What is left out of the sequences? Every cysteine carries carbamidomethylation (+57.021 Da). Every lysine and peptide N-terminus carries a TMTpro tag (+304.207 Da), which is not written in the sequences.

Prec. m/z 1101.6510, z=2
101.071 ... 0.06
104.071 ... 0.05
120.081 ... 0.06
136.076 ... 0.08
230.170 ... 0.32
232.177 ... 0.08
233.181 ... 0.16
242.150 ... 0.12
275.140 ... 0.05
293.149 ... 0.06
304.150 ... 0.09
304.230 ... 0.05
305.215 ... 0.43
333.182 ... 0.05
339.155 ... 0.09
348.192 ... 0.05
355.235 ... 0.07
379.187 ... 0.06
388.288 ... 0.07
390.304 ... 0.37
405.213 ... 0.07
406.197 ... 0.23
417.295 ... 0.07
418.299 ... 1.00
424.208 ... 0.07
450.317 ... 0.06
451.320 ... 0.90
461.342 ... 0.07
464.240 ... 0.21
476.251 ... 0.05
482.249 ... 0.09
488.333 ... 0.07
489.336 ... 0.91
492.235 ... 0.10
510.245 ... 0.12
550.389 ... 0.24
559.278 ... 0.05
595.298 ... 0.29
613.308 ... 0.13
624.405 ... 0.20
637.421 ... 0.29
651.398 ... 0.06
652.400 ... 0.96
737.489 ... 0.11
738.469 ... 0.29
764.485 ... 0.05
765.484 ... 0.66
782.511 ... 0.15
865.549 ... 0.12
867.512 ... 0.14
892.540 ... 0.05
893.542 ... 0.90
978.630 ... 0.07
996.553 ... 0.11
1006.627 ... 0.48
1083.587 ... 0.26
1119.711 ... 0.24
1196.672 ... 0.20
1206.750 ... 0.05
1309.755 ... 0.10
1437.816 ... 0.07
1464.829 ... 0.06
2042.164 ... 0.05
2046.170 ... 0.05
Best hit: LAYLQILSEETSVK
Probability correct: 99%
Also possible: none in contention
Modified residues: only the fixed ones
Matched intensity: 76%
Bond coverage: 13 of 13
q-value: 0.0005
From protein: Interferon-induced, double-stranded RNA-activated protein kinase (EIF2AK2, P19525)
Organism: Homo sapiens
Order not shown by the fragments: none
Interpreted peaks:
101.071 ... 0.06 imm(Q)
104.071 ... 0.05 none
120.081 ... 0.06 none
136.076 ... 0.08 imm(Y)
230.170 ... 0.32 none
232.177 ... 0.08 none
233.181 ... 0.16 none
242.150 ... 0.12 internal-LQ
275.140 ... 0.05 none
293.149 ... 0.06 none
304.150 ... 0.09 none
304.230 ... 0.05 none
305.215 ... 0.43 tag ion
333.182 ... 0.05 none
339.155 ... 0.09 none
348.192 ... 0.05 internal-AYL
355.235 ... 0.07 internal-LQI
379.187 ... 0.06 none
388.288 ... 0.07 none
390.304 ... 0.37 a1
405.213 ... 0.07 internal-YLQ
406.197 ... 0.23 none
417.295 ... 0.07 none
418.299 ... 1.00 b1
424.208 ... 0.07 none
450.317 ... 0.06 none
451.320 ... 0.90 y1
461.342 ... 0.07 a2
464.240 ... 0.21 none
476.251 ... 0.05 internal-AYLQ
482.249 ... 0.09 none
488.333 ... 0.07 none
489.336 ... 0.91 b2
492.235 ... 0.10 none
510.245 ... 0.12 none
550.389 ... 0.24 y2
559.278 ... 0.05 none
595.298 ... 0.29 none
613.308 ... 0.13 none
624.405 ... 0.20 a3
637.421 ... 0.29 y3
651.398 ... 0.06 none
652.400 ... 0.96 b3
737.489 ... 0.11 a4
738.469 ... 0.29 y4
764.485 ... 0.05 none
765.484 ... 0.66 b4
782.511 ... 0.15 none
865.549 ... 0.12 a5
867.512 ... 0.14 y5
892.540 ... 0.05 none
893.542 ... 0.90 b5
978.630 ... 0.07 a6
996.553 ... 0.11 y6
1006.627 ... 0.48 b6
1083.587 ... 0.26 y7
1119.711 ... 0.24 b7
1196.672 ... 0.20 y8
1206.750 ... 0.05 b8
1309.755 ... 0.10 y9
1437.816 ... 0.07 y10
1464.829 ... 0.06 b10
2042.164 ... 0.05 none
2046.170 ... 0.05 none

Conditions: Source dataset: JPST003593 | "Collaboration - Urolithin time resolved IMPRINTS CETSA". organism=Homo sapiens. Sample conditions: strain: HEK293; material: cells; fraction: 18. Digestion enzyme: trypsin. The measurements used Q Exactive as the mass spectrometer and HCD for fragmentation.